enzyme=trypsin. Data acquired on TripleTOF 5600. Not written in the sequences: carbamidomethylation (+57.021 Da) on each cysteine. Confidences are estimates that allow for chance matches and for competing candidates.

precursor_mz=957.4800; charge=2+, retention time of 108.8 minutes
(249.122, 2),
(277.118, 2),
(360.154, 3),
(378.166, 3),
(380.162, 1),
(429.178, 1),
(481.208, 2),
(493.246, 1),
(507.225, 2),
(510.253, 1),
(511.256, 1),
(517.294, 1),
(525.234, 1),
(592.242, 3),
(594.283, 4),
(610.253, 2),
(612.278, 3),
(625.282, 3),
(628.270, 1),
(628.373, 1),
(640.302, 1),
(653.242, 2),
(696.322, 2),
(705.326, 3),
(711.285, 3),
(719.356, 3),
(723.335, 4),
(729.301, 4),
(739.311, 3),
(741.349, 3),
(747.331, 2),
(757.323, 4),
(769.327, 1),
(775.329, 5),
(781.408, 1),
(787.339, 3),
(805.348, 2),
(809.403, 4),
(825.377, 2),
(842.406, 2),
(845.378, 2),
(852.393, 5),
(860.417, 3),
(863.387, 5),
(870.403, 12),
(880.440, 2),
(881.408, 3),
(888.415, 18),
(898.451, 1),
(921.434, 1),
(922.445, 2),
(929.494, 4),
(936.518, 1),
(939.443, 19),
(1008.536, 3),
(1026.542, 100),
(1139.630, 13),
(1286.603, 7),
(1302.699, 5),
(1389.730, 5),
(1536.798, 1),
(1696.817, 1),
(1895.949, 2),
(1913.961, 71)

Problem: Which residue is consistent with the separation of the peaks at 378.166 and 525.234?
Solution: Gap: 147.068 | Match: phenylalanine (F) | Residue mass: 147.068

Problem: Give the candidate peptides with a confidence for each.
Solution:
#1 FETFSYLPPLSDDAIAK: 0.99

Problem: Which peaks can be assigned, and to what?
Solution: 517.294 y5+, 719.356 y7+, 929.494 y9+, 1026.542 y10+, 1139.630 y11+, 1302.699 y12+, 1389.730 y13+, 1536.798 y14+, 277.118 b2+, 378.166 b3+, 525.234 b4+, 775.329 b6+, 888.415 b7+, 1696.817 b15+, 1008.536 y10-H2O+, 360.154 b3-H2O+, 507.225 b4-H2O+, 757.323 b6-H2O+, 870.403 b7-H2O+, 249.122 a2+, 747.331 a6+, 860.417 a7+, 1913.961 precursor+, 510.253 int(PPLSD), 511.256 int(FSYL), 625.282 int(PPLSDD)

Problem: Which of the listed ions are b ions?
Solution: b2, b3, b4, b6, b7 and b15.